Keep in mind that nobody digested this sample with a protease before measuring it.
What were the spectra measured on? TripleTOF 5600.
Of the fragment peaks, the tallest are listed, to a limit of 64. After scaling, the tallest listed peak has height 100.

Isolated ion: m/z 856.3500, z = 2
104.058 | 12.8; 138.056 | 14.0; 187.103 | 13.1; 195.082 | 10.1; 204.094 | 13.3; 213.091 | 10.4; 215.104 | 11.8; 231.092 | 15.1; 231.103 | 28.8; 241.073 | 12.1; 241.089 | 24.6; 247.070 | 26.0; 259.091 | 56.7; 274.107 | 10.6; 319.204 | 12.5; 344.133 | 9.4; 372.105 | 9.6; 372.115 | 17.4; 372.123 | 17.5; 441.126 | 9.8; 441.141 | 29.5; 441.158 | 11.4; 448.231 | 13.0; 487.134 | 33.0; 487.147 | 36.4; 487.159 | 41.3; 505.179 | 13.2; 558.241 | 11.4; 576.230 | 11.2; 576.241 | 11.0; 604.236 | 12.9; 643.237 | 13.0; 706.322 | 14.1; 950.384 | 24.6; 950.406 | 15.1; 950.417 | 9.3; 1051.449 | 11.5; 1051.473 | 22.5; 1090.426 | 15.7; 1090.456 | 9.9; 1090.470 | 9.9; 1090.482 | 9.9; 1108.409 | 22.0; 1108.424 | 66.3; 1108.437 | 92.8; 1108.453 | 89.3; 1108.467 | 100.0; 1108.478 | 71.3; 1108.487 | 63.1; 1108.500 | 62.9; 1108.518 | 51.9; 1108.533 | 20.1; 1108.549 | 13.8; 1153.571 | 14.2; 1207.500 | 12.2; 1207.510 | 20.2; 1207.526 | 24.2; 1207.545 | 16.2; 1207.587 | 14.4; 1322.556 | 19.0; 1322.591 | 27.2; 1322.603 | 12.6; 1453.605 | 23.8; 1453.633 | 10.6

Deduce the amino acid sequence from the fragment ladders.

Precursor (2+) at m/z 856.3500: neutral mass 1710.685 Da.

y series (read from the C-terminus; start 19.018, water plus a proton):
y? 319.204: +300.186 = an unread stretch
y? 448.231: +129.027 = E
y? 706.322: +258.091 = perhaps E + E
y? 950.384: +244.062 = a mass that would fit D + E
y? 1051.449: +101.065 = T
y? 1108.467: +57.018 = G
y? 1207.526: +99.059 = V
y? 1322.556: +115.030 = D
y? 1453.605: +131.049 = M
Gap from the last y ion to MH+: 258.09 = perhaps E + E

Here is the b series, read from the N-terminus and starting from a proton (1.007):
b2 259.091: +258.084 = perhaps E + E
b? 604.236: +345.145 = an unread stretch

Putting the steps together: <gap 258.084>MDVGT<gap 244.062><gap 258.091>E<gap 300.186>. This is not a full sequence.

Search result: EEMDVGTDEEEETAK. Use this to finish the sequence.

EE weighs 258.085, for the gap of 258.084.
DE weighs 244.070, for the gap of 244.062.
EE weighs 258.085, for the gap of 258.091.
TAK weighs 300.180, for the gap of 300.186.
The peptide's calculated mass is 1710.678 Da.

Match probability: 99%
Assigned peaks: 231.10: a2 | 241.09: b2-H2O | 259.09: b2 | 274.11: internal-GTD | 319.20: y3 | 372.12: b3-H2O | 448.23: y4 | 487.15: b4-H2O | 505.18: b4 | 576.23: a5 | 604.24: b5 | 643.24: b6-H2O | 706.32: y6 | 950.38: y8 | 1051.45: y9 | 1090.46: y10-H2O | 1108.47: y10 | 1207.53: y11 | 1322.56: y12 | 1453.61: y13